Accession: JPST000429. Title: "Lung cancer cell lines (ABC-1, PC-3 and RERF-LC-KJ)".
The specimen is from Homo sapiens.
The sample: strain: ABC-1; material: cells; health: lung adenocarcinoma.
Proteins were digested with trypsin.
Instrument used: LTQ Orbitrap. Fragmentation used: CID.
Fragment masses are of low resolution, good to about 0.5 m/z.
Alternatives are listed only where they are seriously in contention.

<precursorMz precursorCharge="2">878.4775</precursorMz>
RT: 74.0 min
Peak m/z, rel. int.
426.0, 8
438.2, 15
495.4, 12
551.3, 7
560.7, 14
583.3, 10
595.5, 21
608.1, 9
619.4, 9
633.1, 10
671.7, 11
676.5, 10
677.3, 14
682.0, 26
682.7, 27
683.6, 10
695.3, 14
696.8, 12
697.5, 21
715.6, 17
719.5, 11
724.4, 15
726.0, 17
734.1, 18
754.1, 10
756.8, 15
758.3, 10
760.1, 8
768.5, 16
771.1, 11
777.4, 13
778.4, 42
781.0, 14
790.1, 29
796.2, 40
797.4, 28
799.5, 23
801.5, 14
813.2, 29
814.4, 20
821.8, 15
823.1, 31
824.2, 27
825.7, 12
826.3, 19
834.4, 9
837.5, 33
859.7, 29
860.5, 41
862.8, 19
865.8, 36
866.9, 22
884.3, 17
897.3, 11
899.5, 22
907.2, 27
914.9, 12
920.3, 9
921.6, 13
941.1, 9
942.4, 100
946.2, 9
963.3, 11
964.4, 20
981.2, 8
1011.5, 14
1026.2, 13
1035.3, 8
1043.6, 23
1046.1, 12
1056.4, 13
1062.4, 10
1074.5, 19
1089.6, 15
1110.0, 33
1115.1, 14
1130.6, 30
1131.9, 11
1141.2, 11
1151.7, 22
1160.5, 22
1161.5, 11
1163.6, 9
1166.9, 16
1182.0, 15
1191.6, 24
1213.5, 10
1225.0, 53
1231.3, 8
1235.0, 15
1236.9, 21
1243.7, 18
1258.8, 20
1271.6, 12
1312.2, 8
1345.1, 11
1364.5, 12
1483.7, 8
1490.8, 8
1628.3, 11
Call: GLLGALTSTPYSPTQHL - 99%
Mods: none | Formula: C79H126N20O25 | Monoisotopic mass: 1754.9203 Da | Precursor error: +11.5 ppm | Source protein: CYFIP-related Rac1 interactor B (CYRIB, Q9NUQ9) | Measured neutral mass: 1754.940 Da
Explained peaks: y5 (595.5); y8 (942.4); y9 (1043.6); b11 (1074.5); y10 (1130.6); b13 (1258.8)